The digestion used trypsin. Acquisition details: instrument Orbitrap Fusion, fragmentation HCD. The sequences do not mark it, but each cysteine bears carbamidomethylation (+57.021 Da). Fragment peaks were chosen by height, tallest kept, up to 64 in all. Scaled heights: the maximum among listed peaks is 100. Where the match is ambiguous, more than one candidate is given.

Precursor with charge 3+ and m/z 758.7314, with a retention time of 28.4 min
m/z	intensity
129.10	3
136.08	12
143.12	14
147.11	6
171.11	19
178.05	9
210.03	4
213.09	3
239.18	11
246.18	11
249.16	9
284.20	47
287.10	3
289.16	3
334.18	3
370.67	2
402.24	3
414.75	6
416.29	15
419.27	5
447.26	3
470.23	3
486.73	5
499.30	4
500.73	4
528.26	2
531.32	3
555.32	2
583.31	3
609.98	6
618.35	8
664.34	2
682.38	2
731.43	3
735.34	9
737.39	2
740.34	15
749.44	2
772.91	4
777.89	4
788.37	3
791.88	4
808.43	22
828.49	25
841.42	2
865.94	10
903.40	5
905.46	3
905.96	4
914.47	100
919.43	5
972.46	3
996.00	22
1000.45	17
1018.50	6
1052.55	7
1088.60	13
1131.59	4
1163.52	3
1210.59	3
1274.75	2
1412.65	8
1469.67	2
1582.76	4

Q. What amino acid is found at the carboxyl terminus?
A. That is lysine (K).

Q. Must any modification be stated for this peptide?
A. The answer is no.

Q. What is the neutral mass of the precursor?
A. The neutral mass is 2273.172 Da, from (m/z − 1.00728) × 3.

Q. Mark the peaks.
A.
914.47,y17^2
284.20,b3
828.49,y8
996.00,y18^2
808.43,y15^2
171.11,b2
416.29,y4
143.12,a2
1088.60,y10
136.08,immonium Y
246.18,y2
865.94,y16^2
618.35,y6
1052.55,y19^2
414.75,y8^2
147.11,y1
419.27,a4
905.96,y17-17^2
772.91,y14^2
129.10,y1-18
905.46,y17-18^2
531.32,y5
731.43,y7
583.31,PLSDGI internal
447.26,b4
470.23,PLSDG internal
213.09,PD internal
664.34,y18^3
737.39,y13^2

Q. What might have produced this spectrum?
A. GLLYPDAANRDPYPLSDGIVK (almost certain)